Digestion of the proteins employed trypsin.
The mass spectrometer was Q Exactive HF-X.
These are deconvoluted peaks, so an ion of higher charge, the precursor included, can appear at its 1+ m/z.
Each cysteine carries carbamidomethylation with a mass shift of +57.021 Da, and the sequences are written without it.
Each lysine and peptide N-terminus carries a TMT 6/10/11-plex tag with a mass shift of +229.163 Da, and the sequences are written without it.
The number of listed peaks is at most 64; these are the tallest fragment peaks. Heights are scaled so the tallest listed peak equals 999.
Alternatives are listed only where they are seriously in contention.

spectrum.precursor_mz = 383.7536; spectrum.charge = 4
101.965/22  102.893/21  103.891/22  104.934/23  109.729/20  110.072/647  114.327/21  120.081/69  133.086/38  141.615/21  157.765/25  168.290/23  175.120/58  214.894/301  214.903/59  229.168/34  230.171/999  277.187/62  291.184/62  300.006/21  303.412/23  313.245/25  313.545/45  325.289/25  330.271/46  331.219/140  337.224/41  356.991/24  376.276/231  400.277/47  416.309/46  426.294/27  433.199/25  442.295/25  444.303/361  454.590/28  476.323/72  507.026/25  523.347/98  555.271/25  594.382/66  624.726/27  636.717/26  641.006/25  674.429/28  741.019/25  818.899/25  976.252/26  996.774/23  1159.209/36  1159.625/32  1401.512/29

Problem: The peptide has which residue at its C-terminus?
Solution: K (lysine).

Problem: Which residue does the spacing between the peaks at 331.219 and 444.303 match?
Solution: The step is 113.084; leucine or isoleucine (L/I) has residue mass 113.084 and matches it.

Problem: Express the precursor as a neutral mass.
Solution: It comes to 1530.985 Da, via (m/z − 1.00728) × 4.

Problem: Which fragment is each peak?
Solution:
- Imm-H, 110.07
- Imm-F, 120.08
- intact tag, 230.17
- b3++, 291.18
- b4+++, 313.55
- b1+, 331.22
- b5+++, 337.22
- y1+, 376.28
- a2+, 416.31
- b2-H2O+, 426.29
- b2+, 444.30
- y4++, 476.32
- y2+, 523.35
- y3+, 594.38

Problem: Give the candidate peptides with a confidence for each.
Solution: TLHKAFK (0.99)

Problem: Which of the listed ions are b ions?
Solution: b1, b2, b3, b4 and b5.

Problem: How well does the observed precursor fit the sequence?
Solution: The m/z calculates to 383.7536, so the error is -0.1 ppm.

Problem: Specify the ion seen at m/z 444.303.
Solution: Ion b2+ is the peak at m/z 444.303: the first 2 residues (TL), charge 1+.